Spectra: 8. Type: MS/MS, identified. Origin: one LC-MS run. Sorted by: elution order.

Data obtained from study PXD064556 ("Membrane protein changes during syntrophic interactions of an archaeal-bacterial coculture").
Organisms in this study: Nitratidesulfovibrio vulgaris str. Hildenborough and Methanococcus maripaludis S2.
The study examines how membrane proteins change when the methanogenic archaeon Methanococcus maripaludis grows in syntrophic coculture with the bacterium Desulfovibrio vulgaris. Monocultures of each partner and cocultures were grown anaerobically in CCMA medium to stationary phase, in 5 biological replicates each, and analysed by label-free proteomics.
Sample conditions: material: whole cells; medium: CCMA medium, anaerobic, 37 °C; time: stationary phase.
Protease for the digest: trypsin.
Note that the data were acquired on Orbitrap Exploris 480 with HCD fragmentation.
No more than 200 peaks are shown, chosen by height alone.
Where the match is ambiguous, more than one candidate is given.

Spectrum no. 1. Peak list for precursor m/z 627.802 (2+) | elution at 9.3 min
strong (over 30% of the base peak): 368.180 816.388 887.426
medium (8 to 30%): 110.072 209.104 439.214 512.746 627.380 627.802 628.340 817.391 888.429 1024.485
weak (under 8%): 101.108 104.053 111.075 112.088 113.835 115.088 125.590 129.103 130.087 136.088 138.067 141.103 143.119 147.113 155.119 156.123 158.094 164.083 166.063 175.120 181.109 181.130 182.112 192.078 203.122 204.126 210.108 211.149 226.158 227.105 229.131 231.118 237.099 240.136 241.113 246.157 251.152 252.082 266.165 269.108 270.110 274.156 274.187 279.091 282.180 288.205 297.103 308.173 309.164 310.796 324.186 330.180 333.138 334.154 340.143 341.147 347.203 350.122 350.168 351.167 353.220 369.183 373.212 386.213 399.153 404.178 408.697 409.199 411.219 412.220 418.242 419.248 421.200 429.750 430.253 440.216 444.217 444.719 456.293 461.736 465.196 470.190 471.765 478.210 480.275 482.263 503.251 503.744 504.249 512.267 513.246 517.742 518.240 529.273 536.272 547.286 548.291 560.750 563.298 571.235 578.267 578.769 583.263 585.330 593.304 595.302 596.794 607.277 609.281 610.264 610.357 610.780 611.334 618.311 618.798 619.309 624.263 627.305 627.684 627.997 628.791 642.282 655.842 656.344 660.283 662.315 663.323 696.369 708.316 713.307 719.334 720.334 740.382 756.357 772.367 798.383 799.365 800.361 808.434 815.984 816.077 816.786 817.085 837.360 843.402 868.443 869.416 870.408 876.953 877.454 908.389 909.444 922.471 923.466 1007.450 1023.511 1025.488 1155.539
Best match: VMHAPGDEATAR
Estimated confidence: confident
Other candidates: -
Chemical formula: C51H83N17O18S
Backbone bonds with an ion: 11 of 11
From protein: Glycosyltransferase (DVU_1891, Q72AU9)
Protein's organism: Nitratidesulfovibrio vulgaris
Fragment annotation: 104.05: M immonium, 110.07: H immonium, 111.08: H immonium isotope, 112.09: R-NH3 immonium, 158.09: y1-NH3, 175.12: y1, 181.11: int. HA-CO, 182.11: int. HA-CO isotope, 203.12: a2, 204.13: a2 isotope, 209.10: int. HA, 210.11: int. HA isotope, 229.13: y2-NH3, 231.12: b2, 241.11: int. MH-CO, 246.16: y2, 269.11: int. MH, 270.11: int. PGD, 330.18: y3-NH3, 340.14: int. MHA, 341.15: int. APGD, 347.20: y3, 350.17: b3-H2O, 368.18: b3, 369.18: b3 isotope, 399.15: int. PGDE, 408.70: y8^2, 409.20: y8^2 isotope, 411.22: a4, 412.22: a4 isotope, 418.24: y4, 419.25: y4 isotope, 421.20: b4-H2O, 439.21: b4, 440.22: b4 isotope, 444.22: y9^2, 444.72: y9^2 isotope, 470.19: int. PGDEA, 503.74: y10-H2O^2, 504.25: y10-H2O^2 isotope, 512.75: y10^2, 513.25: y10^2 isotope, 529.27: y5-H2O, 536.27: b5, 547.29: y5, 548.29: y5 isotope, 571.24: int. PGDEAT, 578.27: y11^2, 578.77: y11^2 isotope, 618.80: precursor-H2O^2, 627.80: precursor^2, 662.32: y6, 663.32: y6 isotope, 708.32: b7, 719.33: y7, 720.33: y7 isotope, 798.38: y8-H2O, 799.37: y8-NH3, 800.36: y8-NH3 isotope, 816.39: y8, 817.39: y8 isotope, 837.36: b8, 869.42: y9-H2O, 887.43: y9, 888.43: y9 isotope, 908.39: b9, 1007.45: y10-NH3, 1024.49: y10, 1025.49: y10 isotope

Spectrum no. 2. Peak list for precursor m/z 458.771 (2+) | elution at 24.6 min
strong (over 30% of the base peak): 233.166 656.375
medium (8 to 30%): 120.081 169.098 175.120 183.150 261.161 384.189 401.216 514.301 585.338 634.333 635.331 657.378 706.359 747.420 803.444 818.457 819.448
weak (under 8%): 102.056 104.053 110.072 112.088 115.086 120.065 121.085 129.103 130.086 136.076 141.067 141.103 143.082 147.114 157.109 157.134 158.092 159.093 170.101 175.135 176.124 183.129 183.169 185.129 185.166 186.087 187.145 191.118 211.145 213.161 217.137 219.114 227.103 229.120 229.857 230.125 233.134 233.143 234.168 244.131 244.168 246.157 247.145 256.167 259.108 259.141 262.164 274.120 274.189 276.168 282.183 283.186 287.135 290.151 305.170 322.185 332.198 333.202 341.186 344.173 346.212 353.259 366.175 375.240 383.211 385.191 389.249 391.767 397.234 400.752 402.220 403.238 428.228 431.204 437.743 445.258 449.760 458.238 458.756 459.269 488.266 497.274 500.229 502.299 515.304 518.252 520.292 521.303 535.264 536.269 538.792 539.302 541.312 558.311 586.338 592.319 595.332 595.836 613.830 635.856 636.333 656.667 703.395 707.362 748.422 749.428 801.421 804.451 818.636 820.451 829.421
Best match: LFAAIPER
Estimated confidence: confident
Other candidates: -
Chemical formula: C43H69N11O11
Backbone bonds with an ion: 6 of 7
From protein: Glyceraldehyde-3-phosphate dehydrogenase (gap, Q6M0E6)
Protein's organism: Methanococcus maripaludis
Fragment annotation: 102.06: E immonium, 112.09: R-NH3 immonium, 115.09: int. AA-CO, 120.08: F immonium, 121.09: F immonium isotope, 143.08: int. AA, 157.11: y1-H2O, 157.13: int. AI-CO, 158.09: y1-NH3, 175.12: y1, 176.12: y1 isotope, 183.15: int. IP-CO, 185.13: int. AI, 191.12: int. FA-CO, 211.15: int. IP, 219.11: int. FA, 227.10: int. PE, 233.17: a2, 234.17: a2 isotope, 256.17: int. AAI, 261.16: b2, 262.16: b2 isotope, 282.18: int. AIP, 283.19: int. AIP isotope, 287.14: y2-NH3, 290.15: int. FAA, 332.20: b3, 333.20: b3 isotope, 375.24: a4, 384.19: y3-NH3, 385.19: y3-NH3 isotope, 401.22: y3, 402.22: y3 isotope, 403.24: b4, 449.76: precursor-H2O^2, 497.27: y4-NH3, 514.30: y4, 515.30: y4 isotope, 585.34: y5, 586.34: y5 isotope, 656.38: y6, 657.38: y6 isotope, 803.44: y7, 804.45: y7 isotope

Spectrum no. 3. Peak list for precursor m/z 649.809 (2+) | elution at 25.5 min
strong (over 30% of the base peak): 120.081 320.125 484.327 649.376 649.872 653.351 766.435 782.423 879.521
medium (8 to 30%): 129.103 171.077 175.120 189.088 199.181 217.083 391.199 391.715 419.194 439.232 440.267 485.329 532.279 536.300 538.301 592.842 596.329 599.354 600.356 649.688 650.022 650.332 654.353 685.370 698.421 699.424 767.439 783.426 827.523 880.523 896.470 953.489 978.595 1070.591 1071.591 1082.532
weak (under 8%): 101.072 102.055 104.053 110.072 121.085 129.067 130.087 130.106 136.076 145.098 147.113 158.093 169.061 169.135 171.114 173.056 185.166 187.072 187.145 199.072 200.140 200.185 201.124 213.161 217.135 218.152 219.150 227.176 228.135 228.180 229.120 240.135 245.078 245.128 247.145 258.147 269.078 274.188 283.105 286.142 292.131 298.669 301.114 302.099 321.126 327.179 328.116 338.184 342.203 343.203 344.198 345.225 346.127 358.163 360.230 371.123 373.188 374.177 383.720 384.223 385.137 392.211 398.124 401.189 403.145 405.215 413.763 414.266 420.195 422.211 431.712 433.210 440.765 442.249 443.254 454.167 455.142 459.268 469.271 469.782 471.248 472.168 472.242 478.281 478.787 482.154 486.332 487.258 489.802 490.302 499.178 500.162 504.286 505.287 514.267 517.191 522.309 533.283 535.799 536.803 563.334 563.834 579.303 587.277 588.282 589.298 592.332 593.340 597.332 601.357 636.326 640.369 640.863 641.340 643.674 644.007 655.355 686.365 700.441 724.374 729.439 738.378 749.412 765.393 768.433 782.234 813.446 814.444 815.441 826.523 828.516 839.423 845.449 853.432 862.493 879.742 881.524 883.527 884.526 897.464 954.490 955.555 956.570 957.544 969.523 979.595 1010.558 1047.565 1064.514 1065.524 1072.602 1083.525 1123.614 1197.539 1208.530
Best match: TDEGNPFVTYR
Estimated confidence: confident
Other candidates: -
Chemical formula: C57H83N15O20
Backbone bonds with an ion: 9 of 10
From protein: IMP cyclohydrolase (purO, Q6LXN9)
Protein's organism: Methanococcus maripaludis
Fragment annotation: 102.06: E immonium, 120.08: F immonium, 121.09: F immonium isotope, 136.08: Y immonium, 158.09: y1-NH3, 175.12: y1, 189.09: a2, 199.07: b2-H2O, 217.08: b2, 283.11: int. EGN-H2O, 301.11: int. EGN, 302.10: int. DEG, 328.12: b3-H2O, 338.18: y2, 344.20: int. PFV, 346.13: b3, 385.14: b4-H2O, 391.72: y6^2, 403.15: b4, 439.23: y3, 499.18: b5-H2O, 500.16: b5-NH3, 517.19: b5, 538.30: y4, 685.37: y5, 765.39: y6-NH3, 782.42: y6, 783.43: y6 isotope, 896.47: y7, 953.49: y8, 954.49: y8 isotope, 1064.51: y9-H2O, 1065.52: y9-H2O isotope, 1082.53: y9
Apparently also in the isolation window: GDFVLIGHNGIR (2+, m/z 649.36): 173.06: b2, 320.13: b3, 345.23: y3, 419.19: b4, 459.27: y4, 532.28: b5, 596.33: y5, 653.35: y6, 766.44: y7, 879.52: y8, 978.60: y9

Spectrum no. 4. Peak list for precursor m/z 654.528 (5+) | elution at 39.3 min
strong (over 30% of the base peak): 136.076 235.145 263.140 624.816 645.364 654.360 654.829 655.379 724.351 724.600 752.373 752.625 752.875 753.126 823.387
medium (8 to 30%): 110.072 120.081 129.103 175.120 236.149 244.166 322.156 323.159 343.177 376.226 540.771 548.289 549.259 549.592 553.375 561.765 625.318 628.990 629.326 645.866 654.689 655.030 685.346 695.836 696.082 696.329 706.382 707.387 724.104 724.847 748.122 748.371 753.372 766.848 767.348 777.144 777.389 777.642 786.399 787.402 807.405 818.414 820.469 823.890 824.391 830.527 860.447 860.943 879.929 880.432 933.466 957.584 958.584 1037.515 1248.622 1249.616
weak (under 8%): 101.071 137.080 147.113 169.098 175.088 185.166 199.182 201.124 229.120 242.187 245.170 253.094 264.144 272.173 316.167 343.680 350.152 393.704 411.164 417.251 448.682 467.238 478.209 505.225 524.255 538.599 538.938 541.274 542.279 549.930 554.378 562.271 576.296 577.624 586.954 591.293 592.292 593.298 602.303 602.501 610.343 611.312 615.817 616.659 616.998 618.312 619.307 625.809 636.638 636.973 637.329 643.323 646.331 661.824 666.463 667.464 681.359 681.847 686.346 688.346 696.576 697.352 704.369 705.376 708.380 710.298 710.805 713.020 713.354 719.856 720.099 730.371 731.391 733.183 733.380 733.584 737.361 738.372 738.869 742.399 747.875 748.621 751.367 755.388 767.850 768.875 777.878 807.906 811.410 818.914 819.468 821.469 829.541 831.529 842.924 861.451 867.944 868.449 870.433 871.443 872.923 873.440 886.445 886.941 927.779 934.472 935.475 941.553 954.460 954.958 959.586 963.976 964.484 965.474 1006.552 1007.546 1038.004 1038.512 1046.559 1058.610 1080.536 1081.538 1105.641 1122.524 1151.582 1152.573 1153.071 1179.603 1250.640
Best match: YVIIGAREDDHDLSAHDIPAFFTHMLER
Estimated confidence: confident
Other candidates: -
Chemical formula: C146H218N40O44S
Backbone bonds with an ion: 19 of 27
From protein: 3-octaprenyl-4-hydroxybenzoate carboxy-lyase family protein (DVU_2320, Q729N0)
Protein's organism: Nitratidesulfovibrio vulgaris
Fragment annotation: 110.07: H immonium, 120.08: F immonium, 136.08: Y immonium, 137.08: Y immonium isotope, 175.12: y1, 229.12: y5^3, 235.15: a2, 236.15: a2 isotope, 263.14: b2, 264.14: b2 isotope, 316.17: int. PAF, 343.18: y5^2, 343.68: y5^2 isotope, 376.23: b3, 393.70: y6^2, 411.16: int. SAHD, 417.25: y3, 467.24: y7^2, 538.60: y13^3, 538.94: y13^3 isotope, 540.77: y8^2, 541.27: y8^2 isotope, 548.29: y4, 576.30: y9^2, 591.29: y15^3, 615.82: y10-H2O^2, 624.82: y10^2, 625.32: y10^2 isotope, 628.99: y16^3, 629.33: y16^3 isotope, 636.64: b17^3, 636.97: b17^3 isotope, 681.36: y11^2, 685.35: y5, 686.35: y5 isotope, 713.02: y18^3, 713.35: y18^3 isotope, 730.37: b20^3, 738.87: y12^2, 751.37: y19^3, 786.40: y6, 787.40: y6 isotope, 807.41: y13^2, 807.91: y13^2 isotope, 842.92: y14^2, 886.45: y15^2, 886.94: y15^2 isotope, 933.47: y7, 934.47: y7 isotope, 935.48: y7 2nd isotope, 954.46: b17^2, 954.96: b17^2 isotope, 1080.54: y8, 1081.54: y8 isotope, 1151.58: y9, 1248.62: y10, 1249.62: y10 isotope

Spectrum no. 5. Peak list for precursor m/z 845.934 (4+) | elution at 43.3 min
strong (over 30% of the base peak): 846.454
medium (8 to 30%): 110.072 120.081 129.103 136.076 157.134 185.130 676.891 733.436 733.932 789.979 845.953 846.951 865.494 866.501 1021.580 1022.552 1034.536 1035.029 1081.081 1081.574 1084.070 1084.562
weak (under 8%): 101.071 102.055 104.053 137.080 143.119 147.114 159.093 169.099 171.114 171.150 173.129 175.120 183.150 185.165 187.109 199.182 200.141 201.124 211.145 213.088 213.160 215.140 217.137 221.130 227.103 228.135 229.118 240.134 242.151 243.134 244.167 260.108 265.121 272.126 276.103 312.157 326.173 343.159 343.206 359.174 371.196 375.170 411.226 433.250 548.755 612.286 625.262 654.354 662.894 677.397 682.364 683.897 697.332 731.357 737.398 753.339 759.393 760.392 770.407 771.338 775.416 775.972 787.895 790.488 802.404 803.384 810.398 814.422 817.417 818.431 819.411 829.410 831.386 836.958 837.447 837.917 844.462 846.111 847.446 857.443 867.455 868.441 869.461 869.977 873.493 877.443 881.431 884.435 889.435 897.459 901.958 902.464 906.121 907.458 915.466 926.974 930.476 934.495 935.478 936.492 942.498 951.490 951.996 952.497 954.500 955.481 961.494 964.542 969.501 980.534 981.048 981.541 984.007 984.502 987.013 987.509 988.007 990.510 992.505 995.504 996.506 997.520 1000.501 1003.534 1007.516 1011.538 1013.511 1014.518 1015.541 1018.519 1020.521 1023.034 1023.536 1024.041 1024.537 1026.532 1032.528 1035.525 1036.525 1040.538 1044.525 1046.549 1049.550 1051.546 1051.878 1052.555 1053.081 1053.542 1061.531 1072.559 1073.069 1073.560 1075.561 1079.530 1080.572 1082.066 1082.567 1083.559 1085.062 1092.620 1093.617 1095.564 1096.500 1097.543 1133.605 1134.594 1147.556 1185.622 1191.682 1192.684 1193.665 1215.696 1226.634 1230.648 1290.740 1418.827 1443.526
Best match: QTYSYQLETYGSPDVVMQVVAGVPHTEILR
Estimated confidence: probable
Other candidates: -
Chemical formula: C151H234N38O48S
Backbone bonds with an ion: 12 of 29
From protein: Universal stress protein family (DVU_0261, Q72FF3)
Protein's organism: Nitratidesulfovibrio vulgaris
Fragment annotation: 101.07: a1, 102.06: E immonium, 104.05: M immonium, 110.07: H immonium, 136.08: Y immonium, 137.08: Y immonium isotope, 175.12: y1, 213.09: b2-NH3, 228.14: int. VAG, 312.16: int. PDV, 359.17: int. VMQ, 371.20: int. QLE, 375.17: b3-H2O, 411.23: int. PDVV, 433.25: y7^2, 625.26: b5-H2O, 771.34: b6, 775.42: y14^2, 865.49: y7, 866.50: y7 isotope, 964.54: y8, 980.53: y18^2, 1015.54: y19-NH3^2, 1021.58: y9, 1052.56: y20^2, 1092.62: y10, 1093.62: y10 isotope, 1096.50: b9-H2O, 1191.68: y11, 1192.68: y11 isotope, 1290.74: y12, 1418.83: y13

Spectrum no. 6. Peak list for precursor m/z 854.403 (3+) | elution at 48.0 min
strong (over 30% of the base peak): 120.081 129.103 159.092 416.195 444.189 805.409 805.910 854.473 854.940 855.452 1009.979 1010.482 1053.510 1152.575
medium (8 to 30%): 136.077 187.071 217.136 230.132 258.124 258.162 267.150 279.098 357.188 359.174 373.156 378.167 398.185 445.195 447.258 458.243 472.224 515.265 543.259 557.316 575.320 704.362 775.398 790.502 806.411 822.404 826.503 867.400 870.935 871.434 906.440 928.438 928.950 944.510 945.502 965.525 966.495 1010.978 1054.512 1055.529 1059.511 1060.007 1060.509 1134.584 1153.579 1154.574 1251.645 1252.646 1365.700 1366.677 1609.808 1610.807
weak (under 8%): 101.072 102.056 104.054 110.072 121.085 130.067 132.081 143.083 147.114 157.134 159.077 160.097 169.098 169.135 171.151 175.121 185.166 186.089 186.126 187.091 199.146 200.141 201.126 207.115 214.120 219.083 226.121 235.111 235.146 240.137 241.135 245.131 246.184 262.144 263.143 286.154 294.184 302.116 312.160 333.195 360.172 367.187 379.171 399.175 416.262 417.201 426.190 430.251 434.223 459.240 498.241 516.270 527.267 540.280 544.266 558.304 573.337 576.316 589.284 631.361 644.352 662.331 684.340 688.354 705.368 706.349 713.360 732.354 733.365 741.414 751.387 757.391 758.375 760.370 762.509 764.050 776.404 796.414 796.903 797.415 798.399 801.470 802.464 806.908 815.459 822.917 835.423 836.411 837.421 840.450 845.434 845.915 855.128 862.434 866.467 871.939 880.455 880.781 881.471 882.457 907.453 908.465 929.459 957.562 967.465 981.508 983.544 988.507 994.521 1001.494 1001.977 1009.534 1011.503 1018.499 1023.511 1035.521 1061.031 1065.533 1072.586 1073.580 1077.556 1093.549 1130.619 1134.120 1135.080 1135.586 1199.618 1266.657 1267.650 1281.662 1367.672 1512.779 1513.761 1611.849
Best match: ADAWVYDMPFNVVFMAEQGKDK
Estimated confidence: confident
Other candidates: -
Chemical formula: C117H169N27O34S2
Backbone bonds with an ion: 17 of 21
From protein: Amino acid ABC transporter, periplasmic amino acid-binding protein (DVU_0966, Q72DG3)
Protein's organism: Nitratidesulfovibrio vulgaris
Fragment annotation: 101.07: Q immonium, 102.06: E immonium, 104.05: M immonium, 120.08: F immonium, 121.09: F immonium isotope, 129.10: y1-H2O, 136.08: Y immonium, 147.11: y1, 159.08: a2, 159.09: W immonium, 160.10: W immonium isotope, 171.15: int. VV-CO, 186.09: int. QG, 186.13: int. GK, 187.07: b2, 199.15: int. VV, 214.12: int. NV, 217.14: int. PF-CO, 230.13: int. AW-CO, 235.15: int. VY-CO, 245.13: int. PF, 258.12: int. AW, 258.16: int. WV-CO, 262.14: y2, 263.14: int. VY, 279.10: int. YD, 286.15: int. WV, 359.17: int. PFN, 373.16: int. DAW, 378.17: int. VYD, 379.17: int. VYD isotope, 416.20: a4, 417.20: a4 isotope, 444.19: b4, 445.20: b4 isotope, 447.26: y4, 458.24: int. PFNV, 472.22: int. DAWV, 515.27: a5, 516.27: a5 isotope, 543.26: b5, 544.27: b5 isotope, 557.32: int. PFNVV, 575.32: y5, 704.36: y6, 705.37: y6 isotope, 757.39: y7-H2O, 758.38: y7-NH3, 775.40: y7, 776.40: y7 isotope, 796.90: y14-NH3^2, 805.41: y14^2, 805.91: y14^2 isotope, 806.41: y14^2 2nd isotope, 806.91: y14^2 3rd isotope, 870.94: y15^2, 871.43: y15^2 isotope, 871.94: y15^2 2nd isotope, 906.44: y8, 928.44: y16^2, 1009.98: y17^2, 1010.48: y17^2 isotope, 1010.98: y17^2 2nd isotope, 1053.51: y9, 1054.51: y9 isotope, 1059.51: y18^2, 1060.01: y18^2 isotope, 1060.51: y18^2 2nd isotope, 1152.58: y10, 1153.58: y10 isotope, 1154.57: y10 2nd isotope, 1251.65: y11, 1252.65: y11 isotope, 1365.70: y12, 1609.81: y14, 1610.81: y14 isotope
Apparently also in the isolation window: FFPQGEIHALYWDGVGLGLQWK (3+, m/z 854.44): 333.20: y2, 631.36: y5, 801.47: y7, 957.56: y9, 1072.59: y10

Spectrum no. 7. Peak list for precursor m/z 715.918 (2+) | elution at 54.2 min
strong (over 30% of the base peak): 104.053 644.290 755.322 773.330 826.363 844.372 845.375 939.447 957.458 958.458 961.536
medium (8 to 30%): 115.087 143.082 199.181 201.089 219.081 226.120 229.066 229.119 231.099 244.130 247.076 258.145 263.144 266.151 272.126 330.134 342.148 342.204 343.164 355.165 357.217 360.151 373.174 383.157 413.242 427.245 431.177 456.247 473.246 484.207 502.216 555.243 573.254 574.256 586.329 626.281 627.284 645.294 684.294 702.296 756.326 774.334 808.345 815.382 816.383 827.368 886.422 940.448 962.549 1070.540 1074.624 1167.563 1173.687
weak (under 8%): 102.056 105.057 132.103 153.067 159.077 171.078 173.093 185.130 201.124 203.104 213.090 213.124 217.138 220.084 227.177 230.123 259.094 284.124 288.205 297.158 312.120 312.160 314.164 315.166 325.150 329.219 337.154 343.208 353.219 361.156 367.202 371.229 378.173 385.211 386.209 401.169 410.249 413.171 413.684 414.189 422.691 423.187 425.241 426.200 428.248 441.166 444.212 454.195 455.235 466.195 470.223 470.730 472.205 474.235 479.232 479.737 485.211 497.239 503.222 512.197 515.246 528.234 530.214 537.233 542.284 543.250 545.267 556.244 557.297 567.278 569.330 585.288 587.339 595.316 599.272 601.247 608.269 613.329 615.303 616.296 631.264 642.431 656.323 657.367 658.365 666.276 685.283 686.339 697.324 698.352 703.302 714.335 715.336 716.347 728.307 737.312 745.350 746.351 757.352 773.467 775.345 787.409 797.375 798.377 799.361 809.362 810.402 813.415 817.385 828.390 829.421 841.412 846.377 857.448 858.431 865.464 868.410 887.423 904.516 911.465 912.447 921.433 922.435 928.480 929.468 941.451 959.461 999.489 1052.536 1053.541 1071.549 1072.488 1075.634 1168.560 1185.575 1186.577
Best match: SAVVLGMMQLLLR
Estimated confidence: confident
Other candidates: -
Chemical formula: C63H115N17O16S2
Backbone bonds with an ion: 8 of 12
From protein: Phosphate acetyltransferase (pta, Q726S7)
Protein's organism: Nitratidesulfovibrio vulgaris
Fragment annotation: 104.05: M immonium, 105.06: M immonium isotope, 159.08: b2, 258.15: b3, 288.21: y2, 329.22: a4, 357.22: b4, 642.43: y5, 773.47: y6, 904.52: y7, 961.54: y8, 1074.62: y9, 1075.63: y9 isotope, 1173.69: y10

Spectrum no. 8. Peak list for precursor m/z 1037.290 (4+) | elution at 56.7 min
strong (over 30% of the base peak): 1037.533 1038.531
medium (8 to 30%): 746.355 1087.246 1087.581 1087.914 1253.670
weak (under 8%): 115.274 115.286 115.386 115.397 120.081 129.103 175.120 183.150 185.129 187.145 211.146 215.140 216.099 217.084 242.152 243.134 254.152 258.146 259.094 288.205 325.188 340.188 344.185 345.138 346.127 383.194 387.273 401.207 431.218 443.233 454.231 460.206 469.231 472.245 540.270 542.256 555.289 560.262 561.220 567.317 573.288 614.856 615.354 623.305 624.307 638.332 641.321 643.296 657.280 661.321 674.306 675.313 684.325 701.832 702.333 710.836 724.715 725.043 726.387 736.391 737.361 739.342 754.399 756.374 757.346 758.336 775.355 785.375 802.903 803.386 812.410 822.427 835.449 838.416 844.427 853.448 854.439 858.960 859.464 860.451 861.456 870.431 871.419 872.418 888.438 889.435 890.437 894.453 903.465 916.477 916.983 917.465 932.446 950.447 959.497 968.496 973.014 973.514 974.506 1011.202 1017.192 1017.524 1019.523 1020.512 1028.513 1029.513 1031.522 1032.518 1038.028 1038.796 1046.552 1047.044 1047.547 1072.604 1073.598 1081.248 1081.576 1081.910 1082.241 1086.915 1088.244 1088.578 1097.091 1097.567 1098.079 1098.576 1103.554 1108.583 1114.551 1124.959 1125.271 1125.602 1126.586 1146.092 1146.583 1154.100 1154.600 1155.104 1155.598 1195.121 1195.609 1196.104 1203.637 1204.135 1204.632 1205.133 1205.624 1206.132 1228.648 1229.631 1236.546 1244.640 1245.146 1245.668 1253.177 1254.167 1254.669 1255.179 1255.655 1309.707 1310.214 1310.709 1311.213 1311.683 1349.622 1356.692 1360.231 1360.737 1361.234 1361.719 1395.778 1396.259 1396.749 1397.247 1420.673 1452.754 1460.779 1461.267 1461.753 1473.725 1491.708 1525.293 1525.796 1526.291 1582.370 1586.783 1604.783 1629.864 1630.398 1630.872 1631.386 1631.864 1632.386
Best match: TLSEETNIPIEEATIVVNTFIDNMKDSLLAGDRVEIR
Estimated confidence: probable
Other candidates: -
Chemical formula: C179H297N47O63S
Backbone bonds with an ion: 20 of 36
From protein: DNA-binding protein HU, beta subunit, putative (DVU_1864, Q72AX6)
Protein's organism: Nitratidesulfovibrio vulgaris
Fragment annotation: 120.08: F immonium, 175.12: y1, 187.15: a2, 215.14: b2, 242.15: int. LAG, 288.21: y2, 325.19: int. NIP, 340.19: int. PIE, 346.13: int. SEE, 431.22: b4, 469.23: int. PIEE, 540.27: int. PIEEA, 542.26: b5-H2O, 560.26: b5, 614.86: y11^2, 615.35: y11^2 isotope, 641.32: int. PIEEAT, 643.30: b6-H2O, 661.32: b6, 757.35: b7-H2O, 758.34: b7-NH3, 775.36: b7, 858.96: y15^2, 859.46: y15^2 isotope, 870.43: b8-H2O, 871.42: b8-NH3, 872.42: b8-NH3 isotope, 888.44: b8, 889.44: b8 isotope, 890.44: b8 2nd isotope, 916.48: y16^2, 916.98: y16^2 isotope, 973.01: y17^2, 973.51: y17^2 isotope, 1046.55: y18^2, 1086.92: y29^3, 1097.09: y19^2, 1154.10: y20^2, 1154.60: y20^2 isotope, 1155.10: y20^2 2nd isotope, 1155.60: y20^2 3rd isotope, 1195.12: y21-NH3^2, 1203.64: y21^2, 1204.14: y21^2 isotope, 1204.63: y21^2 2nd isotope, 1205.13: y21^2 3rd isotope, 1244.64: y22-NH3^2, 1245.15: y22-NH3^2 isotope, 1253.18: y22^2, 1253.67: y22^2 isotope, 1254.17: y22^2 2nd isotope, 1254.67: y22^2 3rd isotope, 1309.71: y23^2, 1310.21: y23^2 isotope, 1310.71: y23^2 2nd isotope, 1311.21: y23^2 3rd isotope, 1360.23: y24^2, 1360.74: y24^2 isotope, 1361.23: y24^2 2nd isotope, 1395.78: y25^2, 1629.86: y29^2